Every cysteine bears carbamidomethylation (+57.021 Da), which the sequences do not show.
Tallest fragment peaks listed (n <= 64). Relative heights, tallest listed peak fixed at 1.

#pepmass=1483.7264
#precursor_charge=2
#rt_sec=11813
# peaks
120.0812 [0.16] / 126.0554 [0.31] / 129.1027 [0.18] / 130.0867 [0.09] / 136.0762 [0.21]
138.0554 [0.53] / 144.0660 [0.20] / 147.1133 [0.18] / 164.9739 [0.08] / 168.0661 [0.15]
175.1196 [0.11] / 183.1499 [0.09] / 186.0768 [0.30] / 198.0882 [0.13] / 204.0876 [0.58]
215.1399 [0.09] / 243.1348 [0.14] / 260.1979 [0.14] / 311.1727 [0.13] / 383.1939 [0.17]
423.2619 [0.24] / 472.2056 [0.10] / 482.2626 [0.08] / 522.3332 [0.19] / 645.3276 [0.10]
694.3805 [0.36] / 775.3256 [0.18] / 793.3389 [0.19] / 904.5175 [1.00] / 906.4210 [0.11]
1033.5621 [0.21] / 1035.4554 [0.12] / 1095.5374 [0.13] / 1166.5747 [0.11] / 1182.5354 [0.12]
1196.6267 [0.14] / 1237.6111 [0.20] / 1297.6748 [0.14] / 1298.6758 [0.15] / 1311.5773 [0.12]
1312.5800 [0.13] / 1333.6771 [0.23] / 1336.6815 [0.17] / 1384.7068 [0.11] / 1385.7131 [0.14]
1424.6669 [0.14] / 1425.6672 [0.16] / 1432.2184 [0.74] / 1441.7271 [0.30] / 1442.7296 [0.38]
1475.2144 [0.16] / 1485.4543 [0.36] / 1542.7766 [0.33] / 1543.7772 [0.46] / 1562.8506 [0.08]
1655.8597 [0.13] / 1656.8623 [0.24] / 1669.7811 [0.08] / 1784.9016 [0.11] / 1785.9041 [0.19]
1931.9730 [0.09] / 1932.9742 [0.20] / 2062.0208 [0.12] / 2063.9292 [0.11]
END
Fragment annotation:
147.1133  y1+
260.1979  y2+
423.2619  y3+
522.3332  y4+
694.3805  y6+
904.5175  y8+
1033.5621  y9+
1196.6267  y10+
1297.6748  y11+
1384.7068  y12+
1441.7271  y13+
1542.7766  y14+
1655.8597  y15+
1784.9016  y16+
1931.9730  y17+
243.1348  b2+
472.2056  b5+
793.3389  b8+
906.4210  b9+
1182.5354  b11+
1311.5773  b12+
1424.6669  b13+
129.1027  y1-H2O+
130.0867  y1-NH3+
775.3256  b8-H2O+
215.1399  a2+
1475.2144  precursor-NH3++
383.1939  internal PIGD
482.2626  internal PIGDV
645.3276  internal PIGDVY
120.0812  imm. F
136.0762  imm. Y
1298.6758  y11+ 13C
1312.5800  b12+ 13C
1385.7131  y12+ 13C
1425.6672  b13+ 13C
1442.7296  y13+ 13C
1543.7772  y14+ 13C
1656.8623  y15+ 13C
1785.9041  y16+ 13C
1932.9742  y17+ 13C
Top candidate: IEGGDSSFLEFEITGSTYEPIGDVYLK
Posterior probability: 99%
Other possibilities: none in contention
Chemical formula: C135H200N28O47 | Precursor mass error: +8.8 ppm | Share of listed intensity explained: 61% | Bond coverage: 19 of 26 | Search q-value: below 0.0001 | From protein: Calcium-transporting ATPase (100302733, C7AQP4) | Protein positions: 372-398 | Species: Bombyx mori | Observed mass: 2965.438 Da | Order not fixed by the main ion series: I1-E2, G3-D5, S6-F8, P20-I21, G22-D23

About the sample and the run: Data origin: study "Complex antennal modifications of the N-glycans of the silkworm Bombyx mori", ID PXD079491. Sample organism: Bombyx mori. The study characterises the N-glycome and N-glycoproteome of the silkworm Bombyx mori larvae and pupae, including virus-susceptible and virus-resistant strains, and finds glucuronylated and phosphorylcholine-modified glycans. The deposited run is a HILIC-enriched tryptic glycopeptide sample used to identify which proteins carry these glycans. Sample details: extract: HILIC glycopeptide enrichment, trypsin in-solution digest. The enzyme used for digestion was trypsin. Instrument: Q Exactive HF (fragmentation by HCD).